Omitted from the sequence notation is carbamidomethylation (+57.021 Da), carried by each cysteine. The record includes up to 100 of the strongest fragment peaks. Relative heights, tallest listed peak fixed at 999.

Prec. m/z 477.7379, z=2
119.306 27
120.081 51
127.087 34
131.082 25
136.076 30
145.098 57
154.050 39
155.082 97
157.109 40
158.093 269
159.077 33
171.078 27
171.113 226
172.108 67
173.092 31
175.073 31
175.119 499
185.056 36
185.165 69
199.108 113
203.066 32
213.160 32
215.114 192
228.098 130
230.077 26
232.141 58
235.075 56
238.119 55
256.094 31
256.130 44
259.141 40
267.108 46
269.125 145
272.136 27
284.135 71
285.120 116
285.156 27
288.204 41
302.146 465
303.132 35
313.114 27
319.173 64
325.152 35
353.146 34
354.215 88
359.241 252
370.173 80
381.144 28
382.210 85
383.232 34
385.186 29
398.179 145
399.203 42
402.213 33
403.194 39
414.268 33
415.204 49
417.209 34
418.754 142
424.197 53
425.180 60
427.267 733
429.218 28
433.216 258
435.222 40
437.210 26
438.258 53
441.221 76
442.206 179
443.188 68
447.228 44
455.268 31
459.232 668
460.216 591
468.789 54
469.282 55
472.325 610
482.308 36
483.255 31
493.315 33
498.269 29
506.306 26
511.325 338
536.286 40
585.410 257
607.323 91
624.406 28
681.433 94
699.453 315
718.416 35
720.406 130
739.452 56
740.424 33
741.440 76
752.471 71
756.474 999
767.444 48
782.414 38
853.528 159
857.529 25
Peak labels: y1 (175.119); y3 (437.210); y4 (536.286); y5 (607.323); y6 (720.406); b2 (235.075); y1-18 (157.109); y1-17 (158.093); y2-18 (272.136); b2-64 (171.078); imm. F (120.081)
Rank 1: SM[Oxidation]LAVFDR
Match probability: 90%
Modifications: oxidation on M2
Monoisotopic mass: 953.4641 Da
Error: -2.9 ppm
Intensity explained: 11%
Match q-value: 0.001

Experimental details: This one is from Moorella thermoacetica ATCC 39073. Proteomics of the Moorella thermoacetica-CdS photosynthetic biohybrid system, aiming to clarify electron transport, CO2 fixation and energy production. Sample details: strain: ATCC 39073. Proteolytic enzyme: trypsin. Measured on Orbitrap Fusion Lumos (HCD).